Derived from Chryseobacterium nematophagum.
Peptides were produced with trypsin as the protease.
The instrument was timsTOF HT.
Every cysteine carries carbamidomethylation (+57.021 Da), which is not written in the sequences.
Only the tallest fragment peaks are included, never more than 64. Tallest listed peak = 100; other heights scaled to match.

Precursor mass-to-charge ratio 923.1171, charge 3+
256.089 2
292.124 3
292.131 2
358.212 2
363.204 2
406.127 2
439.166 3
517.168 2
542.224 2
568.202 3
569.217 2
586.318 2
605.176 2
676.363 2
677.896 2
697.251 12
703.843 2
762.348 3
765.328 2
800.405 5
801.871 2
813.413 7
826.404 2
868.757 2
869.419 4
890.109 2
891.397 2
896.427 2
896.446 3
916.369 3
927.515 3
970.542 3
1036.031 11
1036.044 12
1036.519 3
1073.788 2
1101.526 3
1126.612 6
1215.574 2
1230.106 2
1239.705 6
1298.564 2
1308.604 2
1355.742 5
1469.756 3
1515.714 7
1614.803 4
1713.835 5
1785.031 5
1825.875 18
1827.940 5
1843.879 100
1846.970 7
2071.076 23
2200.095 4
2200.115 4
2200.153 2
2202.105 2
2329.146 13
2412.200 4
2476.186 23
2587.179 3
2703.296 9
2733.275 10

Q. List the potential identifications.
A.
1. YQM[+15.9949]EEPFLVVATQNPIEHEGTYR (0.99)

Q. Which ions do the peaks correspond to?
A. 292.131: b2, 358.212: internal PFL, 406.127: internal M[+15.9949]EE, 439.166: b3, 568.202: b4, 697.251: b5, 762.348: y6, 868.757: y22^3, 891.397: y7, 1036.031: y18^2, 1101.526: y9, 1215.574: y10, 1515.714: y13, 1614.803: y14, 1713.835: y15, 2071.076: y18, 2200.095: y19, 2329.146: y20, 2476.186: y21, 2587.179: y22-NH3